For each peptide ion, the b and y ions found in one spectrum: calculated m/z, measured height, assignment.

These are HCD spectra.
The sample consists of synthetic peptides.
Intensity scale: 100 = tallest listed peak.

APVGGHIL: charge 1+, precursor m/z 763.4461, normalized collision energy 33
519.267/100 [b6]  632.352/72 [b7]  496.288/31 [y5]  382.245/22 [y3]  692.409/16 [y7]
439.266/9 [y4]  169.097/8 [b2]  595.356/8 [y6]

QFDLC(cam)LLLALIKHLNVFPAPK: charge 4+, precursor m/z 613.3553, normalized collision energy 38
244.166/100 [y2]  412.255/44 [y4]  1022.578/33 [y9]  724.443/21 [y13++]  780.985/21 [y14++]
1150.673/19 [y10]  147.113/16 [y1]  559.324/16 [y5]  772.435/16 [y7]  511.793/15 [y9++]
777.360/14 [b6]  885.519/14 [y8]  575.840/13 [y10++]  504.245/12 [b4]  664.276/12 [b5]
688.924/12 [y12++]  632.382/9 [y11++]  391.161/6 [b3]  837.527/6 [y15++]  658.392/5 [y6]
315.203/4 [y3]  890.444/3 [b7]  894.069/3 [y16++]

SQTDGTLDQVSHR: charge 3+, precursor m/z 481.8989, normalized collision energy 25
614.799/100 [y11++]  216.098/28 [b2]  564.276/18 [y10++]  506.762/17 [y9++]  399.210/15 [y3]
741.364/8 [y6]  498.278/7 [y4]  626.337/6 [y5]  854.448/4 [y7]  175.119/3 [y1]
312.178/3 [y2]  371.186/3 [y6++]  478.251/3 [y8++]  313.672/2 [y5++]  317.146/2 [b3]
427.728/2 [y7++]  1012.517/1 [y9]

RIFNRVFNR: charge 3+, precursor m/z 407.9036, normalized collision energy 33
533.301/100 [y8++]  436.230/99 [y3]  535.299/58 [y4]  476.759/55 [y7++]  175.119/51 [y1]
344.206/44 [b5++]  417.261/32 [b3]  531.304/30 [b4]  270.192/28 [b2]  524.296/28 [b8++]
289.162/20 [y2]  467.275/19 [b7++]  393.740/12 [b6++]  403.225/7 [y6++]  218.619/4 [y3++]
346.204/4 [y5++]

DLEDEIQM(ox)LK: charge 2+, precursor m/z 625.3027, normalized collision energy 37
229.118/100 [b2]  407.232/58 [y3]  535.291/42 [y4]  648.375/42 [y5]  892.444/37 [y7]
147.113/32 [y1]  358.161/26 [b3]  260.197/21 [y2]  777.417/21 [y6]  1021.487/21 [y8]
473.188/11 [b4]  602.230/5 [b5]

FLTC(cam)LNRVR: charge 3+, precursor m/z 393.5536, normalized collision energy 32
459.751/100 [y7++]  516.293/47 [y8++]  175.119/25 [y1]  409.227/16 [y6++]  274.187/5 [y2]
329.211/5 [y5++]  261.160/3 [b2]  544.331/2 [y4]  657.415/2 [y5]  817.446/2 [y6]
272.669/1 [y4++]

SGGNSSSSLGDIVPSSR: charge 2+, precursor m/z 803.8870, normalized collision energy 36
446.236/100 [y4]  830.437/45 [y8]  658.388/35 [y6]  1117.585/26 [y11]  1030.553/24 [y10]
545.304/22 [y5]  1204.617/21 [y12]  943.521/18 [y9]  202.082/10 [b3]  1291.649/10 [y13]
773.415/9 [y7]  175.119/8 [y1]  316.125/8 [b4]  145.061/6 [b2]  349.183/5 [y3]
403.157/5 [b5]  262.151/3 [y2]  949.386/2 [b11]  490.189/1 [b6]

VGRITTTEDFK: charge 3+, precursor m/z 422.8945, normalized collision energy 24
584.304/100 [y10++]  294.181/52 [y2]  639.298/36 [y5]  538.251/21 [y4]  740.346/15 [y6]
527.330/13 [b5]  409.208/11 [y3]  628.378/11 [b6]  147.113/8 [y1]  320.153/7 [y5++]
487.251/5 [b9++]  729.425/5 [b7]  264.169/4 [b5++]  426.282/4 [b4]  555.793/4 [y9++]
313.198/3 [b3]  370.677/3 [y6++]  314.692/2 [b6++]  841.394/2 [y7]

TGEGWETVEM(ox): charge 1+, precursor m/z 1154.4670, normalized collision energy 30
295.096/100 [y2]  660.262/71 [b6]  531.220/69 [b5]  345.140/67 [b4]  761.310/53 [b7]
495.212/33 [y4]  166.053/28 [y1]  624.255/28 [y5]  989.421/28 [b9]  288.119/25 [b3]